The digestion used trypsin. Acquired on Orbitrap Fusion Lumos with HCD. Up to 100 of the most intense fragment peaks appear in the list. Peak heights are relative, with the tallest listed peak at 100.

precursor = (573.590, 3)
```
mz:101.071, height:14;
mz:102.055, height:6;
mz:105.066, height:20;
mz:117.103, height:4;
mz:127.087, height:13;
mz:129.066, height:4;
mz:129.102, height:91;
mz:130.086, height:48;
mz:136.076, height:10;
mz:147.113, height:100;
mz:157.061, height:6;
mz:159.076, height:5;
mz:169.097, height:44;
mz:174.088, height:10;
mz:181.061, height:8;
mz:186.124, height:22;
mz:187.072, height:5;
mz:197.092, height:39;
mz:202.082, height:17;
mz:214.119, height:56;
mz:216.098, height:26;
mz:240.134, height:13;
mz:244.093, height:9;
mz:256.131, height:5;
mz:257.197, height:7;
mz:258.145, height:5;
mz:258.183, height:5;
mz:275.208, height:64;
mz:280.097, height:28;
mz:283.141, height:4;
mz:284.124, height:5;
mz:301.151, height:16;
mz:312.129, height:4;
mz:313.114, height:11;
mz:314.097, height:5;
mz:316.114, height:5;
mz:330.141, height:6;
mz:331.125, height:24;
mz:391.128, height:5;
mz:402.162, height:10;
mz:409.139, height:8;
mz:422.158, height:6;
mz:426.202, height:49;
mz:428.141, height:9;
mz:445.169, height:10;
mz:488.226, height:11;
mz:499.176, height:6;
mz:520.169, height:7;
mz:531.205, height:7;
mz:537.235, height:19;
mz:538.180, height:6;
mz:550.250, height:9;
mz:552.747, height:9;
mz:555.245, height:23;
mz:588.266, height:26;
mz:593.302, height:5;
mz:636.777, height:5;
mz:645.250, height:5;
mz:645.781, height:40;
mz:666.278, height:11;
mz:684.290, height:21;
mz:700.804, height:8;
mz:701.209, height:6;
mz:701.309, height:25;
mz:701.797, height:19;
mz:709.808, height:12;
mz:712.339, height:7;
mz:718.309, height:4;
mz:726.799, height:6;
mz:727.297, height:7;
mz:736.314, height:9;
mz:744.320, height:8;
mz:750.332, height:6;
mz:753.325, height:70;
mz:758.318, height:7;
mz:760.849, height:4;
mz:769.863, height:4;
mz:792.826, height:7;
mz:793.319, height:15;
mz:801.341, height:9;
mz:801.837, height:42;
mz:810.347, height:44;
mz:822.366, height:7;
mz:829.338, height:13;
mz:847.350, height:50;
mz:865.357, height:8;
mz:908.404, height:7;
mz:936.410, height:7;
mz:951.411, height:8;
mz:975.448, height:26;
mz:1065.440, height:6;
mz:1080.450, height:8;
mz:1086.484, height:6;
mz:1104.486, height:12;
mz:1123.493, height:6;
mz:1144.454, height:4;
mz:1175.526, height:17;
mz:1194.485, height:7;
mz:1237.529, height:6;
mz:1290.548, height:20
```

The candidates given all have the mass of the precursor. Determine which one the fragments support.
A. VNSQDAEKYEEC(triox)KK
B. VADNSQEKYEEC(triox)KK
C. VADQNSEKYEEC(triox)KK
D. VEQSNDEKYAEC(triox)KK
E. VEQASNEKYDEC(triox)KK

Best fit: A
b and y ions with a match: 20 for A, 12 for B, 12 for C, 5 for D and 6 for E.

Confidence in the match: 90%
Identified fragments: y1 = 147.113; y2 = 275.208; y3 = 426.202; y4 = 555.245; y5 = 684.290; y6 = 847.350; y7 = 975.448; y7++ = 488.226; y8 = 1104.486; y8++ = 552.747; y9 = 1175.526; y9++ = 588.266; y10 = 1290.548; y10++ = 645.781; y11++ = 709.808; y12++ = 753.325; y13++ = 810.347; b2 = 214.119; b3 = 301.151; b7 = 744.320; y1-H2O = 129.102; y1-NH3 = 130.086; y2-H2O = 257.197; y2-NH3 = 258.183; y4-H2O = 537.235; y5-H2O = 666.278; y6-H2O = 829.338; y8-H2O = 1086.484; y10-H2O++ = 636.777; y11-H2O++ = 700.804; y13-H2O++ = 801.341; y13-NH3++ = 801.837; b2-NH3 = 197.092; b3-H2O = 283.141; b3-NH3 = 284.124; b7-NH3 = 727.297; a2 = 186.124; internal-DA-CO = 159.076; internal-NS-CO = 174.088; internal-DA = 187.072; internal-NS = 202.082; internal-SQ = 216.098; internal-EK-H2O = 240.134; internal-QD = 244.093; internal-EK = 258.145; internal-C(triox)K = 280.097; internal-NSQ-H2O = 312.129; internal-SQD-H2O = 313.114; internal-DAE = 316.114; internal-NSQ = 330.141; internal-SQD = 331.125; internal-EC(triox)K-H2O = 391.128; internal-SQDA = 402.162; internal-EC(triox)K = 409.139; internal-YEE = 422.158; internal-NSQD = 445.169; internal-EEC(triox)K = 538.180; internal-EKYE = 550.250; Imm-Q = 101.071; Imm-E = 102.055; Imm-Y = 136.076